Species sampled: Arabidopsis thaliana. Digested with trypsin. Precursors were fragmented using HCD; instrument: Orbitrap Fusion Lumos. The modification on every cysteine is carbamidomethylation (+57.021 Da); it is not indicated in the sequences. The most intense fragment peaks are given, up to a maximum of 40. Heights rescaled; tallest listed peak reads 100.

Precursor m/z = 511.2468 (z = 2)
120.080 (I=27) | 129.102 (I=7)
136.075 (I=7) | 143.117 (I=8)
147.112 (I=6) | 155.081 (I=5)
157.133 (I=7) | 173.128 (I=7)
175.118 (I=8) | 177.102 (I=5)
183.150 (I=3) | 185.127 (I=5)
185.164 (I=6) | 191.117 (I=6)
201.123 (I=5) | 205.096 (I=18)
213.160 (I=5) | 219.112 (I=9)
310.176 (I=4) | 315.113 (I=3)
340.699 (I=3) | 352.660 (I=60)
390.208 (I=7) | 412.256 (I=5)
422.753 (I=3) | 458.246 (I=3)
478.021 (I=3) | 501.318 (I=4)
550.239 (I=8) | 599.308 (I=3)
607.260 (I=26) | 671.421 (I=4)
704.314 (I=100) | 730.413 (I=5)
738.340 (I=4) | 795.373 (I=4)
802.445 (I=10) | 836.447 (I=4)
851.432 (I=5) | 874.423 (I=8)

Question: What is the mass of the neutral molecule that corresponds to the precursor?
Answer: With 1.00728 as the proton mass, (m/z − 1.00728) × 2 = 1020.479 Da.

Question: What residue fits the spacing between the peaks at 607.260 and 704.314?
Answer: The observed gap, 97.054, agrees with the residue mass of proline (P), 97.053.

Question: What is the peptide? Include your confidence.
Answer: FGLPGCGSAR
Confidence: near certain
Alternative assignments: none close

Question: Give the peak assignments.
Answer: 120.080 = imm(F) | 155.081 = int PG | 175.118 = y(1) | 177.102 = a(2) | 205.096 = b(2) | 315.113 = int PGC | 352.660 = y(7)^2 | 390.208 = y(4) | 550.239 = y(5) | 607.260 = y(6) | 704.314 = y(7) | 874.423 = y(9)

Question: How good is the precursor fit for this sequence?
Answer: Compared with the calculated m/z (511.2478), the error amounts to -2.0 ppm.

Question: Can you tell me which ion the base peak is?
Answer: At m/z 704.314 the ion is y(7), which denotes the last 7 residues (PGCGSAR), charge 1+.

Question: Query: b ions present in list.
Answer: b2.

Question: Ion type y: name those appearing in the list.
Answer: y1, y4, y5, y6, y7 and y9.